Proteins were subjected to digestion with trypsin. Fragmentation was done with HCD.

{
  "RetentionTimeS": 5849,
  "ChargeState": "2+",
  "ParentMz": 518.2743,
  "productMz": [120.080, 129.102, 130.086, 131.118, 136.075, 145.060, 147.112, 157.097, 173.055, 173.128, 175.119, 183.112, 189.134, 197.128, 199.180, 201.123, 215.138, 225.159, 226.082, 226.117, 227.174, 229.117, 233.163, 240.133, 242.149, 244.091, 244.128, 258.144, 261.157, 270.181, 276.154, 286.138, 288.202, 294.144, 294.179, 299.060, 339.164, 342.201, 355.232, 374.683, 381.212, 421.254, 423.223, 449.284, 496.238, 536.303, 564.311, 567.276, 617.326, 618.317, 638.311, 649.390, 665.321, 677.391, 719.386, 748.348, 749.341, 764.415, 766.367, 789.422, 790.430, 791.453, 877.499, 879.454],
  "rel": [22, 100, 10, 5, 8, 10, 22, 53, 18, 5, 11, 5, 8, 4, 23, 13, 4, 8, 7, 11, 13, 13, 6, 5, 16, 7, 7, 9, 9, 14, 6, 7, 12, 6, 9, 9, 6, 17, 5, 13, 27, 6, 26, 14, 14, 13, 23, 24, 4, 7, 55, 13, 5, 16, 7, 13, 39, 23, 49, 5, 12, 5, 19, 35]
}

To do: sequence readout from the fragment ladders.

The uncharged mass of the precursor at m/z 518.2743 (2+) is 1034.534 Da.

For the y series, read from the C-terminus and start from water plus a proton (19.018):
y1 147.112: +128.094 = K
y2 294.179: +147.067 = F
y3 381.212: +87.033 = S
y4 496.238: +115.026 = D
y5 567.276: +71.038 = A
y6 638.311: +71.035 = A
y7 766.367: +128.056 = Q
y8 879.454: +113.087 = L/I
Last y ion to MH+: 156.09 = a mass that would fit R, or G + V

Starting from a proton (1.007), the b series reads from the N-terminus:
b? 157.097: +156.090 = a mass that would fit R, or G + V
b? 270.181: +113.084 = L/I

From these steps alone: {156.090}LQAADSFK. L stands for leucine or isoleucine, which have the same mass.

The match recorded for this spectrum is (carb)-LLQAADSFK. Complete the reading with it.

156.090: (carb)-L, 156.090 by calculation
The peptide's calculated mass is 1034.540 Da.

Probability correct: 99%
Matched peaks: {"147.112": "y(1)", "294.179": "y(2)", "381.212": "y(3)", "496.238": "y(4)", "567.276": "y(5)", "638.311": "y(6)", "766.367": "y(7)", "879.454": "y(8)", "157.097": "b(1)", "270.181": "b(2)", "130.086": "y(1)-NH3", "749.341": "y(7)-NH3", "374.683": "y(7)-H2O 2+", "129.102": "a(1)", "242.149": "internal-LQ", "120.080": "Imm-F"}